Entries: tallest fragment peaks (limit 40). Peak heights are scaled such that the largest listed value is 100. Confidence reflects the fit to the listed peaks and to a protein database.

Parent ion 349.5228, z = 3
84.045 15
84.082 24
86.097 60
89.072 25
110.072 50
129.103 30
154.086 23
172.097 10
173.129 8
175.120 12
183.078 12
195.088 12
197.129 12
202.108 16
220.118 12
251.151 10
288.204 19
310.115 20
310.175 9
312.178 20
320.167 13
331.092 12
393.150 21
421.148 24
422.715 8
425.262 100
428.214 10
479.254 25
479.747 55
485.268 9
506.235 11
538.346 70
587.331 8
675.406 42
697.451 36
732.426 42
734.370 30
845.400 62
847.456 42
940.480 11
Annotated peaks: 288.204 y2, 425.262 y3, 538.346 y4, 675.406 y5, 732.426 y6, 847.456 y7, 479.254 y8-H2O^2, 479.747 y8-NH3^2, 183.078 b2-NH3, 195.088 int. GH, 251.151 int. HI, 310.115 int. DGH, 84.045 imm. Q-NH3, 86.097 imm. L/I, 110.072 imm. H
Assignment: AQDGHIHRL 99%
Modified residues: none
Molecular formula: C44H71N17O13
Calculated mass: 1045.5417 Da
Explained intensity: 56%
Bond coverage: 6 of 8
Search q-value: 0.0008
Protein match: Obscurin-like protein 1 (OBSL1, O75147)
Precursor neutral mass: 1045.547 Da

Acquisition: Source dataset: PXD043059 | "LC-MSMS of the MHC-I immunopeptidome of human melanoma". The analysed material came from Homo sapiens. Experimental condition: extract: MHC class I immunoprecipitated peptides. The analysis was done without digesting the sample with a protease. Spectra were acquired on orbitrap.